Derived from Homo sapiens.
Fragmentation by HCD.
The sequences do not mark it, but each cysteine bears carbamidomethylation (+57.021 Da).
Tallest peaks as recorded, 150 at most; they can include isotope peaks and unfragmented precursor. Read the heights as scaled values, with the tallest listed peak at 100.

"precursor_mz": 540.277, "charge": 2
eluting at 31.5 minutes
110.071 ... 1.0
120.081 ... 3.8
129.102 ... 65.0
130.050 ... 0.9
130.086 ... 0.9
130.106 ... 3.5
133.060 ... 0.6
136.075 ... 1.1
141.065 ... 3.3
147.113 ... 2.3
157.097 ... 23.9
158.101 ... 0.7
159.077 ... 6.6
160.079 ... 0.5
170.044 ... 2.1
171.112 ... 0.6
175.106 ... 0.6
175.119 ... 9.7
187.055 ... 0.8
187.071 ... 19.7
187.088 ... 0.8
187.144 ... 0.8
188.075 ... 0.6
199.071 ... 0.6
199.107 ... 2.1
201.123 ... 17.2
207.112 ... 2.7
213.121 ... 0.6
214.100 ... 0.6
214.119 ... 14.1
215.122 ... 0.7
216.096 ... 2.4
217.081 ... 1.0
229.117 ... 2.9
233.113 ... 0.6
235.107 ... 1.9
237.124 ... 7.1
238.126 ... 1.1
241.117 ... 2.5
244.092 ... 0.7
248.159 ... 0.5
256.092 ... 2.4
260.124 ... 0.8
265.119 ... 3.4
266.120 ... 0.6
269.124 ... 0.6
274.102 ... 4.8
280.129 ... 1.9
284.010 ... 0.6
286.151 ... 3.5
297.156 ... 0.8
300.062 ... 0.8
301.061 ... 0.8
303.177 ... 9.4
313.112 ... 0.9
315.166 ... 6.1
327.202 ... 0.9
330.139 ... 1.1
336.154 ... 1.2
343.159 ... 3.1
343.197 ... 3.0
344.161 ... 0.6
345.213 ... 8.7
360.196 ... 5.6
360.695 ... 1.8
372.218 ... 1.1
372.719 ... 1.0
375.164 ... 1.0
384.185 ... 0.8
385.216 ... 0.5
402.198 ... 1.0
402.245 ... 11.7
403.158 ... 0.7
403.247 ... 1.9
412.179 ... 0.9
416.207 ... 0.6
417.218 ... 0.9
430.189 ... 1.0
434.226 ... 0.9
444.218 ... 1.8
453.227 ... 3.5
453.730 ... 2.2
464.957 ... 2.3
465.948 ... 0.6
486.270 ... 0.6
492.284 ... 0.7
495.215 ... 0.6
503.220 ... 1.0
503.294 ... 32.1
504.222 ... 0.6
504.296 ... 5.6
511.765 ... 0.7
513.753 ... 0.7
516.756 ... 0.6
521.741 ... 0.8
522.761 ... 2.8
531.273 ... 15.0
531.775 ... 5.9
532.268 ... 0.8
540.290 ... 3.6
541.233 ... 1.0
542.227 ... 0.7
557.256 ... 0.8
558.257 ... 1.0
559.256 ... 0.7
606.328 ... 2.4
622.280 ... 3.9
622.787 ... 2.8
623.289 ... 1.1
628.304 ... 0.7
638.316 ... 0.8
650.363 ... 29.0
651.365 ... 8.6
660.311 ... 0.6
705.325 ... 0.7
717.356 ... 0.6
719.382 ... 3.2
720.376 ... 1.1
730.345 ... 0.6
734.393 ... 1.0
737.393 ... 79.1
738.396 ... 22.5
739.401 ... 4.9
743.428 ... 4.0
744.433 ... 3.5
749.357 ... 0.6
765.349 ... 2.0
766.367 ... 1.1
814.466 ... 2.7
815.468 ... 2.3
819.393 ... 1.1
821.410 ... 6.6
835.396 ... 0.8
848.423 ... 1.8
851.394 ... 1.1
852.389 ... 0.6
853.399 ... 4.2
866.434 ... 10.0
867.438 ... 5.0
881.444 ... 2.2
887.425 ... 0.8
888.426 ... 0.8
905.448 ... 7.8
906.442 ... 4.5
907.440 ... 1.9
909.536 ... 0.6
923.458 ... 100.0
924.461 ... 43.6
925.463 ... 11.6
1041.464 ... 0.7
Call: GVGESFTVQR
How sure: confident, 99%
Calculated mass: 1078.5407 Da; Intensity explained: 80%; Bonds covered: 9 of 9; Precursor neutral mass: 1078.539 Da; Order not shown by the fragments: none
Ion assignments: 120.08: F immonium, 129.10: a2, 130.11: a2 iso1, 157.10: b2, 158.10: b2 iso1, 159.08: internal GE-28, 160.08: internal GE-28 iso1, 175.12: y1, 187.07: internal GE, 188.08: internal GE iso1, 199.07: internal ES-18, 201.12: internal TV, 207.11: internal SF-28, 214.12: b3, 215.12: b3 iso1, 217.08: internal ES, 235.11: internal SF, 256.09: internal GES-18, 274.10: internal GES, 286.15: y2-17, 303.18: y2, 315.17: a4, 336.15: internal SFT, 343.16: b4, 344.16: b4 iso1, 360.20: y6-18^2+, 360.70: y6-18^2+ iso1, 385.22: y3-17, 402.20: a5, 402.25: y3, 403.25: y3 iso1, 412.18: b5-18, 430.19: b5, 453.23: y8-18^2+, 453.73: y8-18^2+ iso1, 486.27: y4-17, 503.29: y4, 504.30: y4 iso1, 511.77: y9^2+, 531.27: prec-18^2+, 531.78: prec-18^2+ iso1, 650.36: y5, 651.37: y5 iso1, 719.38: y6-18, 737.39: y6, 738.40: y6 iso1, 739.40: y6 iso2, 848.42: y7-18, 866.43: y7, 867.44: y7 iso1, 887.43: b9-18, 888.43: b9-18 iso1, 923.46: y8, 924.46: y8 iso1, 925.46: y8 iso2